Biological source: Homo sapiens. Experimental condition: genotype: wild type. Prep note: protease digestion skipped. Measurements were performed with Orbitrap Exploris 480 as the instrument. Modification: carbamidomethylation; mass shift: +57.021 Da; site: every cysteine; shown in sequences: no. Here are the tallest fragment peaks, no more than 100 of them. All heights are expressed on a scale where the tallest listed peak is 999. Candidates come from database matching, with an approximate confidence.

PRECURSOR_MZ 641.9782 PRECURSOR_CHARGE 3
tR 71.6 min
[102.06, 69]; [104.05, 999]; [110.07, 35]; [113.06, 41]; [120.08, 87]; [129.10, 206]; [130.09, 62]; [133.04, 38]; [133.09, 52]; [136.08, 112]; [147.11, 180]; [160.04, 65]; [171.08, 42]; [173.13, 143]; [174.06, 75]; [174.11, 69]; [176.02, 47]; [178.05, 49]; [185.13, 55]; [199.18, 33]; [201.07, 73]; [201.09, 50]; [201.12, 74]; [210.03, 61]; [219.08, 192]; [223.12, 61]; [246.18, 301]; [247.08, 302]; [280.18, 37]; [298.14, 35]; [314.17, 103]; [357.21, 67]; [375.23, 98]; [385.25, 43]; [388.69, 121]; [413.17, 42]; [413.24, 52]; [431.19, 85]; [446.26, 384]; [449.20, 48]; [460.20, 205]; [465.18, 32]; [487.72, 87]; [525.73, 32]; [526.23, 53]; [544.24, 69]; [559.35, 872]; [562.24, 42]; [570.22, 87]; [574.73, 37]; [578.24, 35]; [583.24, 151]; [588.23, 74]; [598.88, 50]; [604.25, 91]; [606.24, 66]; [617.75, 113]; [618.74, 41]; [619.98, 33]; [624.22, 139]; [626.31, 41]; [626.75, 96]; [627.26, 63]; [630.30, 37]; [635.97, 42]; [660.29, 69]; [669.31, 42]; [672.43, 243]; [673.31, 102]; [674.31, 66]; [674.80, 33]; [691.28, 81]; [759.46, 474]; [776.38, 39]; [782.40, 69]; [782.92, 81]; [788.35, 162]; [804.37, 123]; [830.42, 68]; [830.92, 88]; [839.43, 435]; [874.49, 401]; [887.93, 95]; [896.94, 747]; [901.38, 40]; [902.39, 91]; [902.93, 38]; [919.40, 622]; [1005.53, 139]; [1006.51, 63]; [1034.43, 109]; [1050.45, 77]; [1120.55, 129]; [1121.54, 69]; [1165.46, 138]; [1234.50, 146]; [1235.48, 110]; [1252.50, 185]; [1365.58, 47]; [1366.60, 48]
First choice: MDNSRSLDMDSIIAEVK
ID confidence: confident
Competing matches: none
Calculated monoisotopic mass: 1922.9078 Da
Share of listed intensity explained: 72%
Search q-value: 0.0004
Protein: Keratin, type II cytoskeletal 8 (KRT8, P05787)
Protein positions: 248-264
Species: Homo sapiens
Order taken from the database: S4-S6
Peak annotations: 147.11 (y1) | 246.18 (y2) | 375.23 (y3) | 446.26 (y4) | 559.35 (y5) | 280.18 (y5(2+)) | 672.43 (y6) | 759.46 (y7) | 874.49 (y8) | 1005.53 (y9) | 1120.55 (y10) | 782.40 (y14(2+)) | 839.43 (y15(2+)) | 896.94 (y16(2+)) | 247.08 (b2) | 691.28 (b6) | 804.37 (b7) | 919.40 (b8) | 460.20 (b8(2+)) | 525.73 (b9(2+)) | 1165.46 (b10) | 583.24 (b10(2+)) | 1252.50 (b11) | 626.75 (b11(2+)) | 1365.58 (b12) | 129.10 (y1-H2O) | 130.09 (y1-NH3) | 357.21 (y3-H2O) | 830.92 (y15-NH3(2+)) | 887.93 (y16-H2O(2+)) | 901.38 (b8-H2O) | 1235.48 (b11-NH3) | 617.75 (b11-H2O(2+)) | 219.08 (a2) | 776.38 (a7) | 635.97 (p-H2O(3+)) | 173.13 (int. SL-CO) | 185.13 (int. IA) | 201.09 (int. AE) | 201.12 (int. SL) | 314.17 (int. IAE) | 385.25 (int. SIIA) | 413.24 (int. IAEV) | 102.06 (immonium E) | 104.05 (immonium M)